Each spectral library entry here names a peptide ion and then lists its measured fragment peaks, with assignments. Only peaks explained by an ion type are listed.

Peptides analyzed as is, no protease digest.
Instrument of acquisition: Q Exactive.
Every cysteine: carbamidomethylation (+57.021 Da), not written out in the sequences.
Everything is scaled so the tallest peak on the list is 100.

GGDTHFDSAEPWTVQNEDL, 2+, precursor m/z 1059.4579
159.092 4 Imm-W
243.109 10 QN internal
247.128 5 y2
284.140 10 PW internal
359.120 6 NED internal
468.184 19 b5
600.264 20 y5-H2O
615.253 9 b6
618.273 8 y5
730.279 21 b7
817.313 8 b8
870.337 20 b9-H2O
888.348 29 b9
999.379 10 b10-H2O
1017.394 100 b10
1101.521 9 y9
1300.527 22 b12
1482.632 10 b14-H2O
1500.650 10 b14
Match confidence: high, 99%